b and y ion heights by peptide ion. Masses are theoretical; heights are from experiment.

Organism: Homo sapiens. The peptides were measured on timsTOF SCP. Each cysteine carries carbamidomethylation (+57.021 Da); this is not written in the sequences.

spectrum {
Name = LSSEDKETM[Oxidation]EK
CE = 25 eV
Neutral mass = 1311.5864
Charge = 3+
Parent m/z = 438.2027
Product m/z	height	assignment
600.258	100	y(10)(2+)
448.705	30	y(7)(2+)
288.155	25	b(3)
513.226	25	y(8)(2+)
417.198	23	b(4)
653.281	22	y(5)
556.742	17	y(9)(2+)
781.376	14	y(6)
1025.446	14	y(8)
524.238	13	y(4)
583.748	11	b(10)(2+)
896.403	10	y(7)
890.410	5	b(8)
}

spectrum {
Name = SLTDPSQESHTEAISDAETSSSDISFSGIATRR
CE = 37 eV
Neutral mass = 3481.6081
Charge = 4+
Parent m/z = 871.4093
Product m/z	height	assignment
417.198	100	b(4)
1050.514	63	y(20)(2+)
698.863	54	y(13)(2+)
302.171	51	b(3)
792.902	49	y(15)(2+)
993.972	47	y(19)(2+)
857.424	47	y(16)(2+)
656.786	45	b(12)(2+)
692.305	45	b(13)(2+)
1086.032	43	y(21)(2+)
792.363	41	b(15)(2+)
742.379	36	y(14)(2+)
950.456	36	y(18)(2+)
1150.554	29	y(22)(2+)
892.942	28	y(17)(2+)
949.916	28	b(18)(2+)
729.341	26	b(7)
885.395	26	b(17)(2+)
}

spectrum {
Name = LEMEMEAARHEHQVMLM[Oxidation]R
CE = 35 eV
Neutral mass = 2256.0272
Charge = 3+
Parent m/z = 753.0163
Product m/z	height	assignment
812.396	100	y(13)(2+)
566.279	95	y(4)
503.217	88	b(4)
664.292	79	b(11)(2+)
846.385	71	b(14)(2+)
796.851	66	b(13)(2+)
763.300	65	b(6)
1007.958	56	y(16)(2+)
665.347	38	y(5)
1327.577	37	b(11)
243.134	21	b(2)
}

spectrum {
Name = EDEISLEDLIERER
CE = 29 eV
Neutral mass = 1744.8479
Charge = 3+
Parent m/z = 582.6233
Product m/z	height	assignment
630.333	100	y(10)(2+)
530.275	67	y(8)(2+)
374.119	66	b(3)
465.754	60	y(7)(2+)
751.396	57	y(12)(2+)
686.875	54	y(11)(2+)
586.817	52	y(9)(2+)
408.240	39	y(6)(2+)
808.910	5	y(13)(2+)
}

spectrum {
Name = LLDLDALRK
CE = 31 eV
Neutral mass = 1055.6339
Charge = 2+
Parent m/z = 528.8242
Product m/z	height	assignment
830.473	100	y(7)
715.446	79	y(6)
342.202	54	b(3)
602.362	44	y(5)
227.175	41	b(2)
487.335	41	y(4)
641.350	37	b(6)
455.286	35	b(4)
416.298	27	y(3)
943.557	27	y(8)
303.214	23	y(2)
}

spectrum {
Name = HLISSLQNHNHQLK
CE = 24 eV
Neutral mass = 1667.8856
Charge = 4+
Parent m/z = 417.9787
Product m/z	height	assignment
451.266	100	b(4)
445.733	85	y(7)(2+)
251.150	84	b(2)
364.234	81	b(3)
388.712	74	y(6)(2+)
509.762	68	y(8)(2+)
525.314	62	y(4)
538.298	61	b(5)
566.305	55	y(9)(2+)
651.382	53	b(6)
705.355	42	b(12)(2+)
388.255	41	y(3)
776.416	40	y(6)
639.357	36	y(5)
779.441	19	b(7)
890.459	14	y(7)
}

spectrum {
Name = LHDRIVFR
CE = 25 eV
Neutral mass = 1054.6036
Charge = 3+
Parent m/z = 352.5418
Product m/z	height	assignment
345.724	100	y(5)(2+)
403.238	98	y(6)(2+)
421.256	71	y(3)
534.340	67	y(4)
471.767	64	y(7)(2+)
522.278	56	b(4)
322.187	51	y(2)
251.150	50	b(2)
366.177	39	b(3)
}

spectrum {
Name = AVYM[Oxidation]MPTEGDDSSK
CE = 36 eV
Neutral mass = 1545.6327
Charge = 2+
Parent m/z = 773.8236
Product m/z	height	assignment
481.212	100	b(4)
551.231	93	y(5)
935.395	85	y(9)
608.252	68	y(6)
1066.436	64	y(10)
1213.471	51	y(11)
737.295	45	y(7)
612.252	38	b(5)
}

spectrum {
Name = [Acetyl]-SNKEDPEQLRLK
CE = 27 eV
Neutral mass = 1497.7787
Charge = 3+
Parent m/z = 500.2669
Product m/z	height	assignment
616.257	100	b(5)
308.632	94	b(5)(2+)
529.382	44	y(4)
442.272	42	y(7)(2+)
501.230	41	b(4)
786.483	39	y(6)
676.844	36	b(11)(2+)
657.441	28	y(5)
883.536	22	y(7)
}

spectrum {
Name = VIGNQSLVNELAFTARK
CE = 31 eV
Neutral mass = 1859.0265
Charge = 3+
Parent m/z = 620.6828
Product m/z	height	assignment
693.404	100	y(6)
574.825	56	y(10)(2+)
824.444	46	y(15)(2+)
599.315	35	b(6)
213.160	33	b(2)
738.912	32	y(13)(2+)
795.934	30	y(14)(2+)
806.488	29	y(7)
374.251	29	y(3)
1049.574	27	y(9)
384.224	27	b(4)
631.367	27	y(11)(2+)
512.283	26	b(5)
475.299	25	y(4)
622.367	25	y(5)
935.531	25	y(8)
811.467	25	b(8)
525.291	21	y(9)(2+)
674.883	21	y(12)(2+)
880.986	20	y(16)(2+)
347.206	19	y(6)(2+)
1148.642	18	y(10)
712.399	17	b(7)
1261.726	13	y(11)
925.510	13	b(9)
1054.553	13	b(10)
}

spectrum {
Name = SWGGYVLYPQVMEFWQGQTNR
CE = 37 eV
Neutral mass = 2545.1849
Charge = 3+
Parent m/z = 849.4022
Product m/z	height	assignment
331.140	100	b(3)
352.178	100	y(6)(2+)
289.162	94	y(2)
445.217	91	y(7)(2+)
1137.044	91	y(19)(2+)
810.883	89	y(13)(2+)
698.327	88	y(11)(2+)
575.290	84	y(5)
650.293	83	b(6)
703.348	77	y(6)
551.225	72	b(5)
388.162	71	b(4)
948.957	63	y(15)(2+)
889.427	63	y(7)
892.415	56	y(14)(2+)
518.268	50	y(4)
926.441	48	b(8)
274.119	39	b(2)
1151.552	35	b(10)
1165.538	33	y(9)
1250.620	29	b(11)
390.210	27	y(3)
763.377	19	b(7)
}